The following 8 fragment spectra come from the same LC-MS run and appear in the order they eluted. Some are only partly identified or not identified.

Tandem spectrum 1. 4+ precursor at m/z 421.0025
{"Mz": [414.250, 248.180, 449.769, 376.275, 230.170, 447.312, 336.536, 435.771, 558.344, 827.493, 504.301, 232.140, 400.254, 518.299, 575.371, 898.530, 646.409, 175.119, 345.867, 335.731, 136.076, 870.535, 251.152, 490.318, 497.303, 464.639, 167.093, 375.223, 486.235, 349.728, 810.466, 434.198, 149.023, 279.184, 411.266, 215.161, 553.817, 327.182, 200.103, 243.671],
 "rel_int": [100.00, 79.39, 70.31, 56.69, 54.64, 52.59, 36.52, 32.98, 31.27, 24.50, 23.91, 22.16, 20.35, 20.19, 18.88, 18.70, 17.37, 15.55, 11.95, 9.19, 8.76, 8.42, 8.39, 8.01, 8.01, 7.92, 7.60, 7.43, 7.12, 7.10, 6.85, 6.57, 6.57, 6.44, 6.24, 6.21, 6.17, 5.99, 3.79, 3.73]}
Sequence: [TMT6plex]-RQLAEAHAQAK[TMT6plex] (confidence 99%)
Marked peaks:
ion	m/z
y1 +K[TMT6plex]	376.275
y2 +A	447.312
y3 +Q	575.371
y4 +A	646.409
b4^2+	349.728
b5 +E	827.493
b5^2+	414.250
b6 +A	898.530
b6^2+	449.769
b7^2+ +H	518.299
b7^3+	345.867
b8^2+ +A	553.817
y3-NH3	558.344
b2-NH3	497.303
b5-NH3	810.466
a6	870.535
AQ internal	200.103
cleaved tag	230.170

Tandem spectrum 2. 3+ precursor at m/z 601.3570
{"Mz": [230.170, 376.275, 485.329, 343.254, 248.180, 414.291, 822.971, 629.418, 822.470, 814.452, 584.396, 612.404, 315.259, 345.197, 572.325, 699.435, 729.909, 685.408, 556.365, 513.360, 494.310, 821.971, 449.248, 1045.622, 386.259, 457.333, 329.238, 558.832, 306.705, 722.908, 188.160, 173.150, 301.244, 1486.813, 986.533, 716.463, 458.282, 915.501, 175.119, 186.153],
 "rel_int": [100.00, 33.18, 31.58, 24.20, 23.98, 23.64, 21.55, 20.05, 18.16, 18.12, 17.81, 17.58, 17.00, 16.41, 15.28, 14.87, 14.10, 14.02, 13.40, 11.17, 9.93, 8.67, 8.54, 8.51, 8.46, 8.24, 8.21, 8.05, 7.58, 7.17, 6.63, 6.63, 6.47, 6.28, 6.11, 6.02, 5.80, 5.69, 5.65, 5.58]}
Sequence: [TMT6plex]-LAAAEETAVSPRK[TMT6plex] at M+1 (confidence 99%)
Marked peaks:
ion	m/z
y1 +K[TMT6plex]	376.275
y4 +SPR	716.463
y7^2+ +TAV	494.310
y8^2+ +E	558.832
y12^2+	729.909
b1 +[TMT6plex]-L	343.254
b2 +A	414.291
b3 +A	485.329
b4 +A	556.365
b5 +E	685.408
b6 +E	814.452
b7 +T	915.501
b8 +A	986.533
y3-NH3	612.404
y3-NH3^2+	306.705
y4-NH3	699.435
a1	315.259
a3	457.333
cleaved tag	230.170

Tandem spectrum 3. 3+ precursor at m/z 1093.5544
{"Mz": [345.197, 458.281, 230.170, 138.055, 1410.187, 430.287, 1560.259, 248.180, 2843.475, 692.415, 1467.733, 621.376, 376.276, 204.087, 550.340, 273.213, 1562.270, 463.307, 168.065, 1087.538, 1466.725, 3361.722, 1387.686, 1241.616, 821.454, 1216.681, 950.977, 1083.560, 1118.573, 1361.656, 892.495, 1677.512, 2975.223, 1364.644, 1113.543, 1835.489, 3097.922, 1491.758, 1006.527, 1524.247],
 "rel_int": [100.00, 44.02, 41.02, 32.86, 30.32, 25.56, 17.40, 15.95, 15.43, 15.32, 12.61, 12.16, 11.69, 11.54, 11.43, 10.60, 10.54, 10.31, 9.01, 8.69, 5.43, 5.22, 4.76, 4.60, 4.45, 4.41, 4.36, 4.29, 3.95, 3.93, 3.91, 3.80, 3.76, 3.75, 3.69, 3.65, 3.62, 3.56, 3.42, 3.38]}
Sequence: [TMT6plex]-DIPNENEAQFQ[Deamidated]IRDC[Carbamidomethyl]PLNAEAASSK[TMT6plex] at M+2 (confidence 40%); [TMT6plex]-DIPNEN[Deamidated]EAQFQIRDC[Carbamidomethyl]PLNAEAASSK[TMT6plex] at M+2 (confidence 25%); [TMT6plex]-DIPN[Deamidated]ENEAQFQIRDC[Carbamidomethyl]PLNAEAASSK[TMT6plex] at M+2 (confidence 15%); [TMT6plex]-DIPNENEAQ[Deamidated]FQIRDC[Carbamidomethyl]PLNAEAASSK[TMT6plex] at M+2 (confidence 5%); none of these (confidence 15%)
Marked peaks (first sequence):
ion	m/z
y1 +K[TMT6plex]	376.276
y2 +S	463.307
y3 +S	550.340
y4 +A	621.376
y5 +A	692.415
y6 +E	821.454
y7 +A	892.495
y8 +N	1006.527
y10 +PL	1216.681
y12 +DC[Carbamidomethyl]	1491.758
y18^2+	1118.573
y22^2+	1361.656
y23^2+ +P	1410.187
y24^2+ +I	1466.725
b1 +[TMT6plex]-D	345.197
b2 +I	458.281
b10	1387.686
b14^2+	950.977
a2	430.287
cleaved tag	230.170

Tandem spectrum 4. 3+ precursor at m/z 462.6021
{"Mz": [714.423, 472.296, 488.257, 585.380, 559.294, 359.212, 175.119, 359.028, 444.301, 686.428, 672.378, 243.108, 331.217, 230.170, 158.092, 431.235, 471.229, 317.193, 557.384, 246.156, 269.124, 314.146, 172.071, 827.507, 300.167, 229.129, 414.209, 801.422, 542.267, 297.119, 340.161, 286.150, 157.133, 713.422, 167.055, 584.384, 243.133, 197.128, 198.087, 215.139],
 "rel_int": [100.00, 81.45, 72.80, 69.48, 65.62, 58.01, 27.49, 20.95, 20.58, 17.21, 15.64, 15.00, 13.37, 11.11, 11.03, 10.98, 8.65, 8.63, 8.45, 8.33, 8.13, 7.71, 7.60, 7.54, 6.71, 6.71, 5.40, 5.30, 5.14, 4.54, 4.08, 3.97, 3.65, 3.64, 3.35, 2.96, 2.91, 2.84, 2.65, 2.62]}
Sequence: [TMT6plex]-EILELAGNAAR (confidence 99%)
Marked peaks:
ion	m/z
y1 +R	175.119
y2 +A	246.156
y3 +A	317.193
y4 +N	431.235
y5 +G	488.257
y6 +A	559.294
y7 +L	672.378
y8 +E	801.422
b1 +[TMT6plex]-E	359.212
b2 +I	472.296
b3 +L	585.380
b4 +E	714.423
b5 +L	827.507
y1-NH3	158.092
y2-NH3	229.129
y3-NH3	300.167
y4-NH3	414.209
y5-NH3	471.229
y6-NH3	542.267
a1	331.217
a2	444.301
a3	557.384
a4	686.428
GN internal	172.071
LE-CO internal	215.139
AGN internal	243.108
LE internal	243.133
AGNA internal	314.146
cleaved tag	230.170

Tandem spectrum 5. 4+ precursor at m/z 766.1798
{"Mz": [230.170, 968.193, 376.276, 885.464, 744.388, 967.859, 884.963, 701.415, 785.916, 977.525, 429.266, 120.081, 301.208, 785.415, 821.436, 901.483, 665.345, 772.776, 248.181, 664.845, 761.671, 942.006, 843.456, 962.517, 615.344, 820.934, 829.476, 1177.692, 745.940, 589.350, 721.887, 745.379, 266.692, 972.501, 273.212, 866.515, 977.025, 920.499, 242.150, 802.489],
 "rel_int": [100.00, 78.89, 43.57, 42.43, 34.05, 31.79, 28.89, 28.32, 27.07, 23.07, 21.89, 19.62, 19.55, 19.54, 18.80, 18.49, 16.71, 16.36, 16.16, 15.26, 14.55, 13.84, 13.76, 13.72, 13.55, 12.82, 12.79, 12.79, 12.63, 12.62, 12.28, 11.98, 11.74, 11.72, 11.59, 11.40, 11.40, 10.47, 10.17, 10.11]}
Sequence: [TMT6plex]-AQWEVERAELQAQIAFLQGERK[TMT6plex] at M+3 (confidence 98%)
Marked peaks:
ion	m/z
y1 +K[TMT6plex]	376.276
y2^2+ +R	266.692
y8	1177.692
y8^2+	589.350
b1 +[TMT6plex]-A	301.208
b2 +Q	429.266
b3 +W	615.344
b4 +E	744.388
b5 +V	843.456
b6 +E	972.501
b9^2+ +RAE	664.845
b11^2+ +LQ	785.415
b12^2+ +A	820.934
b13^2+ +Q	884.963
b15^2+ +IA	977.025
y4-NH3	701.415
y5-NH3	829.476
a1	273.212
LQ internal	242.150
imm F	120.081
cleaved tag	230.170
b9^2+ 13C	665.345
b11^2+ 13C	785.916
b12^2+ 13C	821.436
b13^2+ 13C	885.464
b15^2+ 13C	977.525

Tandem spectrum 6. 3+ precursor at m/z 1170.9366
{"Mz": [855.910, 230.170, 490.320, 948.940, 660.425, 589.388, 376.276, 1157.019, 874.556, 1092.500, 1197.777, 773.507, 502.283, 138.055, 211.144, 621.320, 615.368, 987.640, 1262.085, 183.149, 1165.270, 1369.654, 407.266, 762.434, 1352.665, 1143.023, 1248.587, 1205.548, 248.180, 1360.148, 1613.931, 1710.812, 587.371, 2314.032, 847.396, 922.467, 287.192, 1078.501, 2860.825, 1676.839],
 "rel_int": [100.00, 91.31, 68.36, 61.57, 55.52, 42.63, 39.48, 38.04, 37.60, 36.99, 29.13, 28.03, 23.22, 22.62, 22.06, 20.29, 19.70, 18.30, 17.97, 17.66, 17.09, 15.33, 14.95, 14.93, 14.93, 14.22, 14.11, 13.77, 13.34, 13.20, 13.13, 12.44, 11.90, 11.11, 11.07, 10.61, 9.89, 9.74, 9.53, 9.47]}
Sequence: [TMT6plex]-GTNLFC[Carbamidomethyl]YRQPEDADTGEEPLLTIAVNK[TMT6plex] at M+1 (confidence 99%)
Marked peaks:
ion	m/z
y1 +K[TMT6plex]	376.276
y2 +N	490.320
y3 +V	589.388
y4 +A	660.425
y5 +I	773.507
y6 +T	874.556
y7 +L	987.640
y9 +PL	1197.777
y13	1613.931
b1 +[TMT6plex]-G	287.192
b3 +TN	502.283
b4 +L	615.368
b5 +F	762.434
b6 +C[Carbamidomethyl]	922.467
b8^2+ +YR	621.320
b12	1710.812
b12^2+	855.910
b14^2+ +AD	948.940
b17^2+ +TGE	1092.500
b18^2+ +E	1157.019
b19^2+ +P	1205.548
b20^2+ +L	1262.085
b9-NH3	1352.665
b12-NH3^2+	847.396
b22-H2O^2+	1360.148
a4	587.371
PL-CO internal	183.149
PL internal	211.144
cleaved tag	230.170

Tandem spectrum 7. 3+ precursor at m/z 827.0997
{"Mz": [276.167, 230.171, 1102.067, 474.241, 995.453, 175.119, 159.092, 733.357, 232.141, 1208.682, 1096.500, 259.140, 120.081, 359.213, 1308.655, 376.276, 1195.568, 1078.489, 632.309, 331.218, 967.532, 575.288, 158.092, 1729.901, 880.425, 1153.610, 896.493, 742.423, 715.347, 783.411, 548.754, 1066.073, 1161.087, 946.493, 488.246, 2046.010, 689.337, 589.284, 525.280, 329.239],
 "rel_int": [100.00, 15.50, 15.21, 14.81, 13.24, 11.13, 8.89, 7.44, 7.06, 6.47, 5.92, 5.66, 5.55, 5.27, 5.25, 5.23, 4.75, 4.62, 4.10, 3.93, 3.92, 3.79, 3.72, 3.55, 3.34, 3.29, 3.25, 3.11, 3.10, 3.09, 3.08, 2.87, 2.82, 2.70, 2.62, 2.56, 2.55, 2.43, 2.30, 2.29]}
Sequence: [TMT6plex]-EDTGTFDTVLWAIGRVPDTR at M+1 (confidence 99%)
Marked peaks:
ion	m/z
y1 +R	175.119
y2 +T	276.167
y4 +PD	488.246
y13^2+	742.423
b1 +[TMT6plex]-E	359.213
b2 +D	474.241
b3 +T	575.288
b4 +G	632.309
b5 +T	733.357
b6 +F	880.425
b7 +D	995.453
b8 +T	1096.500
b9 +V	1195.568
b10 +L	1308.655
b15^2+	946.493
b18^2+ +VPD	1102.067
y1-NH3	158.092
y2-NH3	259.140
y7-NH3	783.411
y8-NH3	896.493
y9-NH3	967.532
y10-NH3	1153.610
b5-H2O	715.347
b8-H2O	1078.489
a1	331.218
imm F	120.081
imm W	159.092
cleaved tag	230.171

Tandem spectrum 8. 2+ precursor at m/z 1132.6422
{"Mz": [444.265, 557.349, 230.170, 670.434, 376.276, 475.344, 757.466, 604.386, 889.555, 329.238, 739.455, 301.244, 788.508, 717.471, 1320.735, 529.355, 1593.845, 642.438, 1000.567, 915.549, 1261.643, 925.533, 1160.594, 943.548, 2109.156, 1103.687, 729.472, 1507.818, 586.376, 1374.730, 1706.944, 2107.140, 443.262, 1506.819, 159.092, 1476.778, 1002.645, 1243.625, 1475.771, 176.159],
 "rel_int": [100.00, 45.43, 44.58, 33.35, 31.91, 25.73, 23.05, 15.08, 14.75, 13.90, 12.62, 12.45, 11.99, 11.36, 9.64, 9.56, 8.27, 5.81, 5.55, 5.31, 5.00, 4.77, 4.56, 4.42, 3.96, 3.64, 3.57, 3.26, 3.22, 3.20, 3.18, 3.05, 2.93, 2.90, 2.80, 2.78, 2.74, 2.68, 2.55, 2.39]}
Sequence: [TMT6plex]-VDIISWGC[Carbamidomethyl]TITALEVK[TMT6plex] at M+1 (confidence 99%)
Marked peaks:
ion	m/z
y1 +K[TMT6plex]	376.276
y2 +V	475.344
y3 +E	604.386
y4 +L	717.471
y5 +A	788.508
y6 +T	889.555
y7 +I	1002.645
y8 +T	1103.687
y10 +GC[Carbamidomethyl]	1320.735
y11 +W	1506.819
y12 +S	1593.845
y13 +I	1706.944
b1 +[TMT6plex]-V	329.238
b2 +D	444.265
b3 +I	557.349
b4 +I	670.434
b5 +S	757.466
b6 +W	943.548
b7 +G	1000.567
b8 +C[Carbamidomethyl]	1160.594
b9 +T	1261.643
b10 +I	1374.730
b11 +T	1475.771
y3-H2O	586.376
b5-H2O	739.455
b6-H2O	925.533
b9-H2O	1243.625
a1	301.244
a3	529.355
a4	642.438
a5	729.472
a6	915.549
imm W	159.092
cleaved tag	230.170
b11 13C	1476.778
y11 13C	1507.818

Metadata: Derived from Homo sapiens. Recorded for this sample: material: lung tissue; clinical group: never-smoker lung adenocarcinoma without EGFR or ALK alteration; extract: tryptic peptides, high-pH reversed-phase fraction, global proteome; fraction: 20. The digest was prepared with trypsin. Acquired on Q Exactive with HCD.